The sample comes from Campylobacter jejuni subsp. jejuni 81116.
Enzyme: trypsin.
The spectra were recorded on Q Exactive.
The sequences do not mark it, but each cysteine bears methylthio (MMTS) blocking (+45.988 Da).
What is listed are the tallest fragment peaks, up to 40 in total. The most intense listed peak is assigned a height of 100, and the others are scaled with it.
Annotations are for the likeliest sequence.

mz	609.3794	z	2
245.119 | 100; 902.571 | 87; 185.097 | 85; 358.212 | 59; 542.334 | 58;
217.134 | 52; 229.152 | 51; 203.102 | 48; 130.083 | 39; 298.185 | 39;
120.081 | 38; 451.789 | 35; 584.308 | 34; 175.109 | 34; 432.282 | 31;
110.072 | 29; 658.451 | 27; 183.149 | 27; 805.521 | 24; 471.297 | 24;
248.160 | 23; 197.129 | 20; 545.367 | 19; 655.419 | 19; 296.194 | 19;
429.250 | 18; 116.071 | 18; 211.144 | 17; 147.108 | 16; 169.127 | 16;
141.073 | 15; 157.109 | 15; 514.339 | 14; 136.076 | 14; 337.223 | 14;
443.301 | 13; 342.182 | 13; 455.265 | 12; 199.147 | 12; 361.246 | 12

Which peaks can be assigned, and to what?
248.160: y2 +TK
361.246: y3 +I
432.282: y4 +A
545.367: y5 +I
658.451: y6 +L
805.521: y7 +F
902.571: y8 +P
451.789: y8^2
203.102: b2 +TT
175.109: a2
358.212: internal IPF
471.297: internal IPFL
542.334: internal PFLIA
655.419: internal PFLIAI
120.081: imm F

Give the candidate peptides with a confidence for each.
TTIPFLIAITK [99%]

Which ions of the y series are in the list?
y2, y3, y4, y5, y6, y7 and y8.

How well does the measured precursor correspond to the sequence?
Theory gives m/z 609.3788; the error is then +0.9 ppm.

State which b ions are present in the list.
b2.

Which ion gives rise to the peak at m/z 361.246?
For m/z 361.246, the assignment is y3: the last 3 residues (ITK), charge 1+.